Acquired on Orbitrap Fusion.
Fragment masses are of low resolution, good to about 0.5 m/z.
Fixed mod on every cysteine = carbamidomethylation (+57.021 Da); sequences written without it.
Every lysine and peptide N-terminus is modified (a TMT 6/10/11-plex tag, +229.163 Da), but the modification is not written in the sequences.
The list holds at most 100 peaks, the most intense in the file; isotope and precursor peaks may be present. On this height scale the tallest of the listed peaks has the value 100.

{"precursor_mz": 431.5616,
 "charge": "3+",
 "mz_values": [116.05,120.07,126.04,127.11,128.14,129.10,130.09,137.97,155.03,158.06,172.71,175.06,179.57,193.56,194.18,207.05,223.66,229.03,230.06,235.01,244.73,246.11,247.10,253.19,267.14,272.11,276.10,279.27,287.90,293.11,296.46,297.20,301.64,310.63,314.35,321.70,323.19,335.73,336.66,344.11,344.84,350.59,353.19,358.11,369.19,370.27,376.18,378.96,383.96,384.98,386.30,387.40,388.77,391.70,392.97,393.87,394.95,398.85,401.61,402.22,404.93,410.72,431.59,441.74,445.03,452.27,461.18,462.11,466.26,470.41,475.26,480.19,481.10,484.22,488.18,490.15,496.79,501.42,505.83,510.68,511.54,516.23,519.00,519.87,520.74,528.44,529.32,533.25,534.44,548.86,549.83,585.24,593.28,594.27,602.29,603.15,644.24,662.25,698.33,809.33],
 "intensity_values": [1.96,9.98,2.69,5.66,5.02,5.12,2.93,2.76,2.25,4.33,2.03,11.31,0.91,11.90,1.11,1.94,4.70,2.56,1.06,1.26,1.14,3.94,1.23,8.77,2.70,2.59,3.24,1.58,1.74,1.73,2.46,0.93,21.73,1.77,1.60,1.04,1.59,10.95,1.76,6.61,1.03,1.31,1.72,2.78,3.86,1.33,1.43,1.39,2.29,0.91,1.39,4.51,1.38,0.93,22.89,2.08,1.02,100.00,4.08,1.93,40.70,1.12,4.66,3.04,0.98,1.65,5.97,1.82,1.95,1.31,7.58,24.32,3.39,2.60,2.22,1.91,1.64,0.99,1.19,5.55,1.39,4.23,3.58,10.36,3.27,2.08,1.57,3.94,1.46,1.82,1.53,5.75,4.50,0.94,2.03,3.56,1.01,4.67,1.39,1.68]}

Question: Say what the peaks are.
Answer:
mz,ion
398.85,precursor-H3PO4³⁺
404.93,y7-H3PO4²⁺
480.19,y4
392.97,y3
301.64,b3-H3PO4²⁺
193.56,b1²⁺
175.06,y1
120.07,F immonium
475.26,b6-H3PO4²⁺
510.68,b7-H3PO4²⁺
662.25,y6-H3PO4
593.28,y5
401.61,b5-H3PO4²⁺
533.25,b2
246.11,y2
481.10,y4 iso1
393.87,y3 iso1
602.29,b3-H3PO4
534.44,b2 iso1
594.27,y5 iso1

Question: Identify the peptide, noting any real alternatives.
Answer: RFS(+79.97)ISFAR (almost certain, 99%)

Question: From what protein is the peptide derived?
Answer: Inositol hexakisphosphate and diphosphoinositol-pentakisphosphate kinase 2 (PPIP5K2, O43314), residues 1106 to 1113.